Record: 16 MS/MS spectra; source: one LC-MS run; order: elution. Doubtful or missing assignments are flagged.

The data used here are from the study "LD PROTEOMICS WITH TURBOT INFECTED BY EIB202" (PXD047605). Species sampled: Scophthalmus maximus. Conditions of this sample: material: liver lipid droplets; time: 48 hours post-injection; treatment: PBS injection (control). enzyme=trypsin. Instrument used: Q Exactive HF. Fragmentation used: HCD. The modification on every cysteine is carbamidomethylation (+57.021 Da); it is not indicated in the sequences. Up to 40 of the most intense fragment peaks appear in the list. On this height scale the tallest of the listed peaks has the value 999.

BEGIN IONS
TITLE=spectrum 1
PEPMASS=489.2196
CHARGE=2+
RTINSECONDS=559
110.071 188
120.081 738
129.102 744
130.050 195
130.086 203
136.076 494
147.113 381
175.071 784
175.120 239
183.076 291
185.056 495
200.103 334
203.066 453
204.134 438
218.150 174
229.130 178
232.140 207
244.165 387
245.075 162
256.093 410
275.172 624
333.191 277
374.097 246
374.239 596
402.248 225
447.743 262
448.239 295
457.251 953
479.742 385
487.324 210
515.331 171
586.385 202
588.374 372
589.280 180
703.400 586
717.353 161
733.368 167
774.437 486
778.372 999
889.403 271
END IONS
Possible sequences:
- EDFEPAGGR - 0.98
Modifications: none
Elemental formula: C41H60N12O16
Precursor error: -0.4 ppm
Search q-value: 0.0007
Peak annotations:
120.081: imm F
175.120: y(1)
229.130: y(5)++
232.140: y(2)
245.075: b(2)
457.251: y(5)
733.368: y(7)

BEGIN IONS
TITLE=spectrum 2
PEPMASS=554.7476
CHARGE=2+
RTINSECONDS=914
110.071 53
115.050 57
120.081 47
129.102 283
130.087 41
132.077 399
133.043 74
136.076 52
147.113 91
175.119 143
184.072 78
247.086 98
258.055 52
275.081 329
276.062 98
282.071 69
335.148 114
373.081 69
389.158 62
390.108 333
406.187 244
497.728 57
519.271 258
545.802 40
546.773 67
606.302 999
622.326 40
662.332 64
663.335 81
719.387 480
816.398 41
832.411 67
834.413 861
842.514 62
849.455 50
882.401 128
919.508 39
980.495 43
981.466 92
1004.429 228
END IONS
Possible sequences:
- NCDISLACR - 0.99
Modifications: only the fixed ones
Elemental formula: C42H73N15O16S2
Precursor error: +0.5 ppm
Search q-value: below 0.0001
Peak annotations:
133.043: imm C(cam)
175.119: y(1)
247.086: a(2)
258.055: b(2)-NH3
275.081: b(2)
276.062: internal-CD
335.148: y(2)
373.081: b(3)-NH3
389.158: y(3)-NH3
390.108: b(3)
406.187: y(3)
497.728: y(8)++
519.271: y(4)
606.302: y(5)
719.387: y(6)
816.398: y(7)-H2O
834.413: y(7)

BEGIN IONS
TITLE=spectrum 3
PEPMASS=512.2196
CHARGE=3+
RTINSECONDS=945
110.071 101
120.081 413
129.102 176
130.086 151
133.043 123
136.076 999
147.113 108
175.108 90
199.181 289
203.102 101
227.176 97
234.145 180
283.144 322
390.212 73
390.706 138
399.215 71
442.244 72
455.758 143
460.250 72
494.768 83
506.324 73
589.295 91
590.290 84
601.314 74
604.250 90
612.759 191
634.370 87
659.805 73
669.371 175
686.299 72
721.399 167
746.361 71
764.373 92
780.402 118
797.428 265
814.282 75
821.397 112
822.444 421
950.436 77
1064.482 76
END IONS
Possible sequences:
- YFCNEGYHMVSK - 0.99
Modifications: only the fixed ones
Elemental formula: C68H95N17O20S2
Precursor error: -0.7 ppm
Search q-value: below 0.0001
Peak annotations:
110.071: imm H
120.081: imm F
129.102: y(1)-H2O
130.086: y(1)-NH3
133.043: imm C(cam)
136.076: imm Y
147.113: y(1)
234.145: y(2)
283.144: a(2)
601.314: y(5)
604.250: y(10)-NH3++
612.759: y(10)++
686.299: y(11)++
746.361: y(6)-H2O
764.373: y(6)
821.397: y(7)
950.436: y(8)
1064.482: y(9)

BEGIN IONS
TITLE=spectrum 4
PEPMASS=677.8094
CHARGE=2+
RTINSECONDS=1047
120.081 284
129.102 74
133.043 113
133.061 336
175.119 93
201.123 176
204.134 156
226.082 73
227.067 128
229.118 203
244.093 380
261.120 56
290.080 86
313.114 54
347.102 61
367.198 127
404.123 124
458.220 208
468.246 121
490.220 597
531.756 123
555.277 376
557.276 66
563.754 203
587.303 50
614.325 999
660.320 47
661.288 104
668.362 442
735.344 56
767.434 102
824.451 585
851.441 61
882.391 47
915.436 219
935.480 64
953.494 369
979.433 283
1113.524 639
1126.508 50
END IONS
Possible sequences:
- EVFPM[+15.9949]QM[+15.9949]EGVR - 0.99
Modifications: oxidation on M5 and oxidation on M7
Elemental formula: C57H91N15O19S2
Precursor error: -1.1 ppm
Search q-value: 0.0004
Peak annotations:
120.081: imm F
175.119: y(1)
201.123: a(2)
229.118: b(2)
458.220: y(8)-CH4SO++
490.220: y(8)++
531.756: y(9)-CH4SO++
563.754: y(9)++
735.344: y(6)
915.436: y(8)-CH4SO
979.433: y(8)
1126.508: y(9)
Probable second peptide in the scan: DQCEGVISTYGK, charge 2, m/z 678.81; its peaks: y(2) 204.134, b(2) 244.093, y(3) 367.198, b(3) 404.123, y(4) 468.246, y(5) 555.277, y(6) 668.362, y(7) 767.434, y(8) 824.451, y(9) 953.494, y(10) 1113.524

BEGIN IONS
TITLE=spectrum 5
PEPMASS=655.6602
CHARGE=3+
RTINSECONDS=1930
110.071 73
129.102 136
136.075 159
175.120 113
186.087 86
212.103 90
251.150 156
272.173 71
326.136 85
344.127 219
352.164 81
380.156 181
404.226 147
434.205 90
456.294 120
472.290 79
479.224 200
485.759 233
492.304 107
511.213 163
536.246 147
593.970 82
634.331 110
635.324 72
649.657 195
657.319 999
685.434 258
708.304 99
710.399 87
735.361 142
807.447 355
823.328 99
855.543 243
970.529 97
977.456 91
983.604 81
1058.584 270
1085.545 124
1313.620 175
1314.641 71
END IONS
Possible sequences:
- QGPNVGVPMDYPTHTVPR - 0.99
Modifications: none
Elemental formula: C86H133N25O26S
Precursor error: +0.7 ppm
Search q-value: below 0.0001
Peak annotations:
110.071: imm H
136.075: imm Y
175.120: y(1)
186.087: b(2)
212.103: internal-PN
272.173: y(2)
344.127: internal-PMD
380.156: b(4)-NH3
404.226: y(7)++
472.290: y(4)
479.224: b(5)-NH3
485.759: y(8)++
536.246: b(6)-NH3
593.970: y(16)+++
634.331: b(7)-H2O
635.324: b(7)-NH3
649.657: precursor-H2O+++
657.319: y(11)++
710.399: y(6)
735.361: y(13)++
807.447: y(7)
977.456: b(10)-H2O
1085.545: y(9)
1313.620: y(11)

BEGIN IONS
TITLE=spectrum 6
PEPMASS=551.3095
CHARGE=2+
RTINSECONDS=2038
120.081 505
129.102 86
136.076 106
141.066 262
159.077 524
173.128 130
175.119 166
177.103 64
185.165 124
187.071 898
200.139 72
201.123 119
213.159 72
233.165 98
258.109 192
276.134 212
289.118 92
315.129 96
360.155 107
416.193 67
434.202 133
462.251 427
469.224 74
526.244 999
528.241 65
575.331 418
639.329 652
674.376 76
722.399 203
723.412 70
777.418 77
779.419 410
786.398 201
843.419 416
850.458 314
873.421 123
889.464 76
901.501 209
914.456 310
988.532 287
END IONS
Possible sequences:
- ISGGLEVLADK - 0.90
Modifications: none
Elemental formula: C48H84N12O17
Precursor error: -3.0 ppm
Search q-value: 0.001
Peak annotations:
129.102: y(1)-H2O
173.128: a(2)
201.123: b(2)
674.376: y(6)
901.501: y(9)
988.532: y(10)
Probable second peptide in the scan: GEAGFIGFM[+15.9949]R, charge 2, m/z 550.76; its peaks: y(1) 175.119, b(2) 187.071, b(3) 258.109, b(4) 315.129, y(3) 469.224, y(4) 526.244, y(5) 639.329, y(6) 786.398, y(7) 843.419, y(8) 914.456

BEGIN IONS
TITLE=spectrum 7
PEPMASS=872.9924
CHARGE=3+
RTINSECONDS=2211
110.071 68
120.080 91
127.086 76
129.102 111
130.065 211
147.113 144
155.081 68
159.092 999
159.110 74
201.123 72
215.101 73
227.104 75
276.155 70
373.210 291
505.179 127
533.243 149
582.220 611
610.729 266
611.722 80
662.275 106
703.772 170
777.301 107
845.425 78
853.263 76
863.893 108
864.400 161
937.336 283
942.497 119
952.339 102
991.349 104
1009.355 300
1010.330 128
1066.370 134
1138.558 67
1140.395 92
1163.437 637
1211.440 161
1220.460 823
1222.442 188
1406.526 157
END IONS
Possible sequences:
- VDACCCSVGMAWGPECDECPEK - 0.99
Modifications: only the fixed ones
Elemental formula: C103H157N29O39S6
Precursor error: +1.4 ppm
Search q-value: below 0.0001
Source protein: Fibrillin-1 (SMAX5B_012734, A0A2U9BBN6)
Organism: Scophthalmus maximus
Peak annotations:
127.086: internal-GP-CO
129.102: y(1)-H2O
147.113: y(1)
155.081: internal-GP
159.092: imm W
215.101: b(2)
227.104: internal-PE
276.155: y(2)
373.210: y(3)
533.243: y(4)
582.220: y(9)++
610.729: y(10)++
662.275: y(5)
703.772: y(11)++
777.301: y(6)
853.263: b(7)
937.336: y(7)
952.339: b(8)
991.349: b(9)-H2O
1009.355: b(9)
1066.370: y(8)
1140.395: b(10)
1163.437: y(9)
1211.440: b(11)
1220.460: y(10)
1406.526: y(11)

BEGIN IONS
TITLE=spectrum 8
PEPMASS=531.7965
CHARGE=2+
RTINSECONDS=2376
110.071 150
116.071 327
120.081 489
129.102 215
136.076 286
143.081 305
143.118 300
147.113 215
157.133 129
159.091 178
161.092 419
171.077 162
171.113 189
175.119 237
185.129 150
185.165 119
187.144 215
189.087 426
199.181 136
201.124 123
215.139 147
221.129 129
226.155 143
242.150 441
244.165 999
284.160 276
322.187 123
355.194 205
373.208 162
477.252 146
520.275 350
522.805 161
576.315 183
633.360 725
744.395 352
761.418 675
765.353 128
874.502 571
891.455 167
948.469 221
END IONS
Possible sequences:
- STLQLFEPK - 0.99
Modifications: none
Elemental formula: C49H79N11O15
Precursor error: +2.6 ppm
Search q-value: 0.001
Peak annotations:
120.081: imm F
129.102: y(1)-H2O
147.113: y(1)
161.092: a(2)
171.077: b(2)-H2O
187.144: internal-TL-CO
189.087: b(2)
215.139: internal-TL
226.155: y(2)-H2O
242.150: internal-LQ
244.165: y(2)
284.160: b(3)-H2O
355.194: y(3)-H2O
373.208: y(3)
520.275: y(4)
633.360: y(5)
744.395: y(6)-NH3
761.418: y(6)
874.502: y(7)

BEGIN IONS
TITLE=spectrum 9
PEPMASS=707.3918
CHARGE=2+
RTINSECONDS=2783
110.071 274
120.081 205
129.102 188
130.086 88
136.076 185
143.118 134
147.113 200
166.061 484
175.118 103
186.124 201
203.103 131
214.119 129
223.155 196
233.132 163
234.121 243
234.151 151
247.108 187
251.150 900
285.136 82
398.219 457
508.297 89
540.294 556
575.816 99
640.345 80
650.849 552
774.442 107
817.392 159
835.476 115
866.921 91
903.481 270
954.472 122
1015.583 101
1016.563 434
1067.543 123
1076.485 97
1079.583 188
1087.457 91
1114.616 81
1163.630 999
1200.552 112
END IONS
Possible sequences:
- IHFIEAQDLLSK - 0.99
Modifications: none
Elemental formula: C65H104N16O19
Precursor error: +1.9 ppm
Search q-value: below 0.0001
Peak annotations:
110.071: imm H
120.081: imm F
129.102: y(1)-H2O
130.086: y(1)-NH3
147.113: y(1)
223.155: a(2)
251.150: b(2)
285.136: internal-HF
398.219: b(3)
640.345: b(5)
650.849: y(11)++
774.442: y(7)
903.481: y(8)
954.472: b(8)
1016.563: y(9)
1067.543: b(9)
1163.630: y(10)

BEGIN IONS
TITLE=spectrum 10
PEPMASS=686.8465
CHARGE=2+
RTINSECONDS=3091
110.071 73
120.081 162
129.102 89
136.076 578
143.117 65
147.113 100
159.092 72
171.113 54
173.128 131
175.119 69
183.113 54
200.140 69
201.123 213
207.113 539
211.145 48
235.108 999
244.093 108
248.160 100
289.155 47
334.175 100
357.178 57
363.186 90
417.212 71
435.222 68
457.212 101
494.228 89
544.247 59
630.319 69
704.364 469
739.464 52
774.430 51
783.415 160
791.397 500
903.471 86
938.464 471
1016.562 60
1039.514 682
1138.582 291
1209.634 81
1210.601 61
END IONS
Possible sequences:
- YAVTFSPLMDTK - 0.99
Modifications: none
Elemental formula: C63H97N13O19S
Precursor error: +2.9 ppm
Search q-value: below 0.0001
Source protein: Eukaryotic translation initiation factor 3 subunit B (EIF3B, A0A8D3CIM3)
Organism: Scophthalmus maximus
Peak annotations:
120.081: imm F
129.102: y(1)-H2O
136.076: imm Y
143.117: internal-AV-CO
147.113: y(1)
171.113: internal-AV
173.128: internal-VT-CO
183.113: internal-VT-H2O
201.123: internal-VT
207.113: a(2)
211.145: internal-PL
235.108: b(2)
248.160: y(2)
334.175: b(3)
363.186: y(3)
417.212: b(4)-H2O
435.222: b(4)
457.212: internal-PLMD
494.228: y(4)
704.364: y(6)
791.397: y(7)
938.464: y(8)
1039.514: y(9)
1138.582: y(10)
Probable second peptide in the scan: DQLIESLQGELK, charge 2, m/z 686.87; its peaks: b(2) 244.093, b(3) 357.178, y(7) 774.430, y(8) 903.471, y(9) 1016.562

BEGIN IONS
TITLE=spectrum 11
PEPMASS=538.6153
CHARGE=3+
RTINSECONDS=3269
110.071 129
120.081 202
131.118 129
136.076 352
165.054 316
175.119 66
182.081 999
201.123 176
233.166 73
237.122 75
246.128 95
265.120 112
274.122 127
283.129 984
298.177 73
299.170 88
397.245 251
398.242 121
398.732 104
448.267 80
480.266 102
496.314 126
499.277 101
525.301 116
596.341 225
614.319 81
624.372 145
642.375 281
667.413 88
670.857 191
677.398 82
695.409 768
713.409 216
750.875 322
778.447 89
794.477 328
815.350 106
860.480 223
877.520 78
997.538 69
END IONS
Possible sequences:
- ICLTEHFAPLWAR - 0.99
Modifications: only the fixed ones
Elemental formula: C75H112N20O18S
Precursor error: +3.5 ppm
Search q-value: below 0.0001
Source protein: Ubiquitin-fold modifier-conjugating enzyme 1 (ufc1, A0A2U9CDV7)
Organism: Scophthalmus maximus
Peak annotations:
110.071: imm H
120.081: imm F
175.119: y(1)
246.128: a(2)
274.122: b(2)
499.277: y(8)++
614.319: y(10)++
642.375: y(5)
670.857: y(11)++
713.409: y(6)
750.875: y(12)++
860.480: y(7)
997.538: y(8)

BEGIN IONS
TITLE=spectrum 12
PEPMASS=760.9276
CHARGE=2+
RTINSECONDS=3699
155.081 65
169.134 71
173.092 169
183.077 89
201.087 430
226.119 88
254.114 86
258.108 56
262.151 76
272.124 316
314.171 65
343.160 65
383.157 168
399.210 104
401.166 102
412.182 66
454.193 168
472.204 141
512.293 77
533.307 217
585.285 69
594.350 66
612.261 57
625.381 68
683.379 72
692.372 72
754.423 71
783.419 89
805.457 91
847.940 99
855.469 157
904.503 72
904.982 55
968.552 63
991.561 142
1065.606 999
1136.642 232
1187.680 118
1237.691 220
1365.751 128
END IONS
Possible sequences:
- YGIPVSVISPGYIR - 0.90
Modifications: none
Elemental formula: C72H113N17O19
Precursor error: +0.5 ppm
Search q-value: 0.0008
Source protein: Dehydrogenase/reductase SDR family member 7B (dhrs7b, A0A8D3E2C7)
Organism: Scophthalmus maximus
Peak annotations:
512.293: b(5)-H2O
594.350: y(11)++
692.372: y(6)
805.457: y(7)
991.561: y(9)
1187.680: y(11)
Probable second peptide in the scan: EAAEAIEAEGATAPLTELLHSR, charge 3, m/z 760.39; its peaks: b(2) 201.087, y(2) 262.151, b(3) 272.124, y(3) 399.210, b(4) 401.166, b(5) 472.204, b(6) 585.285, y(5) 625.381, y(6) 754.423, y(7) 855.469, y(8) 968.552, y(9) 1065.606, y(10) 1136.642, y(11) 1237.691, y(13) 1365.751

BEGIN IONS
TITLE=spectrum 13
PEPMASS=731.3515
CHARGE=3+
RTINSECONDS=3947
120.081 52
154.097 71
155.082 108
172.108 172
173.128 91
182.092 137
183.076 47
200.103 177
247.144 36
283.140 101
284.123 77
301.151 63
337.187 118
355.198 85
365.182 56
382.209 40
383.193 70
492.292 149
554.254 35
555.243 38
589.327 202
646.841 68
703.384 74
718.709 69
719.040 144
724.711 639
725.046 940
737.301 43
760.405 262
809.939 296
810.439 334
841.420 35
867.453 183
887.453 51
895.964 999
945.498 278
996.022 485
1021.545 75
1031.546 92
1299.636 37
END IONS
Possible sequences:
- FVFILVGPSQSGM[+15.9949]DYSESGR - 0.60
Peak annotations:
120.081: imm F
247.144: b(2)
737.301: y(14)++

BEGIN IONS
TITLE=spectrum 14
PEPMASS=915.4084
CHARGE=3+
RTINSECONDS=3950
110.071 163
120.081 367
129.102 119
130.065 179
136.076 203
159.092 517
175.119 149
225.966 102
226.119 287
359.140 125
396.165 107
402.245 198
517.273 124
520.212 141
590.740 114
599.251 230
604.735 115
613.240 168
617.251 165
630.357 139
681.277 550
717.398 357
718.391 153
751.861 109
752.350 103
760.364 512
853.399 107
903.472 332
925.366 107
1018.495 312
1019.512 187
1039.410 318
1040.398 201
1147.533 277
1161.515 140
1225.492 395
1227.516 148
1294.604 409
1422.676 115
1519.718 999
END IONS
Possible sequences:
- SNHGPGMPM[+15.9949]NWPQFEDWSIDLNR - 0.98
Modifications: oxidation on M9
Elemental formula: C120H170N34O37S2
Precursor error: +4.6 ppm
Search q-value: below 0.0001
Source protein: Protein kinase C and casein kinase substrate in neurons 2 (PACSIN2, A0A2U9B2Z6)
Organism: Scophthalmus maximus
Peak annotations:
110.071: imm H
120.081: imm F
159.092: imm W
175.119: y(1)
226.119: internal-PQ
359.140: internal-PM[+15.9949]N
396.165: b(4)
402.245: y(3)
517.273: y(4)
520.212: b(10)++
604.735: b(11)-NH3++
613.240: b(11)++
630.357: y(5)
681.277: b(7)
717.398: y(6)
751.861: y(12)-NH3++
760.364: y(12)++
853.399: y(13)++
903.472: y(7)
925.366: b(9)
1018.495: y(8)
1039.410: b(10)
1147.533: y(9)
1225.492: b(11)
1294.604: y(10)
1422.676: y(11)
1519.718: y(12)

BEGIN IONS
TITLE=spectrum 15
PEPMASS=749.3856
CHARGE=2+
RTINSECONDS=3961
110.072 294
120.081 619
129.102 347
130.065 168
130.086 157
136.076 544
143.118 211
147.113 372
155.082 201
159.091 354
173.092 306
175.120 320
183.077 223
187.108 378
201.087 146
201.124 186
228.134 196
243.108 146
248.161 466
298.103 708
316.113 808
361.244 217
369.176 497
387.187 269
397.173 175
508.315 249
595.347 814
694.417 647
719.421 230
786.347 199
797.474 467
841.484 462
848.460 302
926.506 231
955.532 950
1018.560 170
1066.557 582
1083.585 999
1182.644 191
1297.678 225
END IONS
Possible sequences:
- EADVQNFVSFITK - 0.99
Modifications: none
Elemental formula: C68H104N16O22
Precursor error: +3.7 ppm
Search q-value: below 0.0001
Peak annotations:
120.081: imm F
129.102: y(1)-H2O
130.086: y(1)-NH3
147.113: y(1)
173.092: a(2)
183.077: b(2)-H2O
187.108: internal-VS
201.087: b(2)
228.134: internal-VQ
243.108: internal-QN
248.161: y(2)
298.103: b(3)-H2O
316.113: b(3)
361.244: y(3)
397.173: b(4)-H2O
508.315: y(4)
595.347: y(5)
694.417: y(6)
786.347: b(7)-H2O
841.484: y(7)
955.532: y(8)
1066.557: y(9)-NH3
1083.585: y(9)
1182.644: y(10)
1297.678: y(11)

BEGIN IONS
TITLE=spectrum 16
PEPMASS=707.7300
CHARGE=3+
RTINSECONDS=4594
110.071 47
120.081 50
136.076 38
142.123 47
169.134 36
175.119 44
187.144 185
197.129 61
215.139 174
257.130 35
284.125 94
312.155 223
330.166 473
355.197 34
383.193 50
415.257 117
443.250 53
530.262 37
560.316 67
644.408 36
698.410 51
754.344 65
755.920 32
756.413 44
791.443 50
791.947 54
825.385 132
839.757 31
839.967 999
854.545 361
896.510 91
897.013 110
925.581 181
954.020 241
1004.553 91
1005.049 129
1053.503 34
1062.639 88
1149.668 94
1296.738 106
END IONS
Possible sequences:
- LTDLPADVFSHAPLGSLVLR - 0.99
Modifications: none
Elemental formula: C97H157N25O28
Precursor error: +2.4 ppm
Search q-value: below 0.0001
Source protein: Putative leucine-rich alpha-2-glycoprotein-like (LOC118290663, A0A2U9CU15)
Organism: Scophthalmus maximus
Peak annotations:
110.071: imm H
120.081: imm F
175.119: y(1)
187.144: a(2)
197.129: b(2)-H2O
215.139: b(2)
284.125: internal-PAD
312.155: b(3)-H2O
330.166: b(3)
355.197: internal-PLGS
383.193: internal-PADV
415.257: a(4)
443.250: b(4)
530.262: internal-PADVF
644.408: y(6)
698.410: y(13)++
755.920: y(14)++
791.443: y(15)++
791.947: y(15)++ iso1
839.967: y(16)++
854.545: y(8)
896.510: y(17)++
897.013: y(17)++ iso1
925.581: y(9)
954.020: y(18)++
1004.553: y(19)++
1005.049: y(19)++ iso1
1062.639: y(10)
1149.668: y(11)
1296.738: y(12)